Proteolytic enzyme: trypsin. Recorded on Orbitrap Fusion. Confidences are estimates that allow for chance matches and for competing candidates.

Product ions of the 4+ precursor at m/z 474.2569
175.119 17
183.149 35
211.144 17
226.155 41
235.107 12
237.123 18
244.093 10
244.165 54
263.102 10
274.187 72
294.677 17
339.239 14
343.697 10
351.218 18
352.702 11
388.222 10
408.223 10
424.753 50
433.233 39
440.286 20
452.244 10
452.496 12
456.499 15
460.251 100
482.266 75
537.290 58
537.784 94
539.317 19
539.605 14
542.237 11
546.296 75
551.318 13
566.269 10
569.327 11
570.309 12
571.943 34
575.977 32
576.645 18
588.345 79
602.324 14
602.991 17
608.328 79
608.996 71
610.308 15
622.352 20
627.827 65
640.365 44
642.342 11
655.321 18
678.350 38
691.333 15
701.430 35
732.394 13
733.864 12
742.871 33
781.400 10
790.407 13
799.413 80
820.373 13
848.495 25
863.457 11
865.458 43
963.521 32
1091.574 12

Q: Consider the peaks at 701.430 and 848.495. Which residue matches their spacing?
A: Between the peaks lies a gap of 147.065, matching phenylalanine (F), for which the residue mass is 147.068.

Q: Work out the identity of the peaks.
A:
175.119: y1
226.155: int(PK)
235.107: int(DF-28)
244.093: int(QD)
263.102: int(DF)
274.187: y2
294.677: y5^2+
339.239: int(PKL)
351.218: y6^2+
424.753: y7^2+
456.499: y15^4+
460.251: y4
482.266: y8^2+
537.290: y9-18^2+
537.784: y9-17^2+
539.317: b5
546.296: y9^2+
569.327: int(PKLET)
575.977: y14^3+
588.345: y5
608.328: y15^3+
622.352: b6-18
627.827: y10^2+
640.365: b6
678.350: y11^2+
701.430: y6
732.394: int(PKLETY)
733.864: y12-18^2+
742.871: y12^2+
790.407: y13-18^2+
799.413: y13^2+
848.495: y7
863.457: y14^2+
963.521: y8
1091.574: y9

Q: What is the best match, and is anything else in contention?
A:
- APKLETYQDFLKGEVR [0.99]